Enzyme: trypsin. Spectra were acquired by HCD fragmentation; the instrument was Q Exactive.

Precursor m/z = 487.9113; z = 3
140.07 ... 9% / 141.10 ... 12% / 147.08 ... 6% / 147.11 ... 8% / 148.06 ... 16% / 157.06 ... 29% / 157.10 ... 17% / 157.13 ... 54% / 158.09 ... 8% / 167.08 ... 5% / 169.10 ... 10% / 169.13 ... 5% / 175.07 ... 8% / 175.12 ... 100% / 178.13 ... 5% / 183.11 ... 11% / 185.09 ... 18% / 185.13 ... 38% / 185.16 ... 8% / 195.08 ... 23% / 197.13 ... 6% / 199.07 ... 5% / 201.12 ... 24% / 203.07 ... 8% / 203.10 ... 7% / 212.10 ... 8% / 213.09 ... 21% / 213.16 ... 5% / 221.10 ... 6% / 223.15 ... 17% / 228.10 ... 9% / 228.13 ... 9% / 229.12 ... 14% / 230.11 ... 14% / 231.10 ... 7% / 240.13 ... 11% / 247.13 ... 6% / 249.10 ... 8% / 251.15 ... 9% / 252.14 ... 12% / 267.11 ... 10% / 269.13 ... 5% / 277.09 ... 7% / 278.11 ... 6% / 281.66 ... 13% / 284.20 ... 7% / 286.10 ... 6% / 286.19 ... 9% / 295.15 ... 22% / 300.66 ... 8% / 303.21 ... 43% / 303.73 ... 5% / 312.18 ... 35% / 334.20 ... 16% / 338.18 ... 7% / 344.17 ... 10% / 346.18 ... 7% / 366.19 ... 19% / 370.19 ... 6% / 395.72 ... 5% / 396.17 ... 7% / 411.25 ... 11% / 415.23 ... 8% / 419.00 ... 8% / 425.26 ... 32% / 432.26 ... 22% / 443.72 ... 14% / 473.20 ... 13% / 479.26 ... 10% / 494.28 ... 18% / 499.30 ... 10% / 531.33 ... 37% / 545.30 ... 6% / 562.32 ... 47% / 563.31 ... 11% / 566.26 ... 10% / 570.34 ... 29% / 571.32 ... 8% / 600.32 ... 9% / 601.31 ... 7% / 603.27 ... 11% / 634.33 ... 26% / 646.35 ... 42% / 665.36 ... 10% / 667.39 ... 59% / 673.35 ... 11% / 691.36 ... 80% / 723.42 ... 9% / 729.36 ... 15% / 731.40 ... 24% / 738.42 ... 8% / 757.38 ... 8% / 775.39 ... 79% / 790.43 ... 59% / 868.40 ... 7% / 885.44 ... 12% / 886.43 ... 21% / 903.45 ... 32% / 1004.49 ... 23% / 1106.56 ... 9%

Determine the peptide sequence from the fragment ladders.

The precursor at m/z 487.9113, charge 3+, has a neutral mass of 1460.712 Da.

y series read C-terminus first; origin at water plus a proton (19.018):
y1 175.12: +156.10 = R
y2 303.21: +128.09 = K
y3 432.26: +129.05 = E
y4 531.33: +99.07 = V
y5 646.35: +115.02 = D
y6 775.39: +129.04 = E
y7 903.45: +128.06 = Q
y8 1004.49: +101.04 = T
Final y -> MH+: 457.23 = an unassigned stretch

That gives (457.23 Da)TQEDVEKR; these steps do not settle the rest.

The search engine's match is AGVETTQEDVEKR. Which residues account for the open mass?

457.23 = AGVET (calculated 457.217)
The whole peptide comes to 1460.711 Da, against 1460.712 measured.

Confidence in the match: confident
Peak assignments: 158.09 is y1-NH3 | 175.12 is y1 | 228.13 is b3 | 286.19 is y2-NH3 | 303.21 is y2 | 415.23 is y3-NH3 | 432.26 is y3 | 443.72 is y7-NH3 2+ | 531.33 is y4 | 646.35 is y5 | 757.38 is y6-H2O | 775.39 is y6 | 885.44 is y7-H2O | 886.43 is y7-NH3 | 903.45 is y7 | 1004.49 is y8
Likely interfering peptide: ALVEHIHR/2 at m/z 487.78, with 185.13 is b2 | 284.20 is b3 | 312.18 is y2 | 425.26 is y3 | 562.32 is y4 | 691.36 is y5 | 790.43 is y6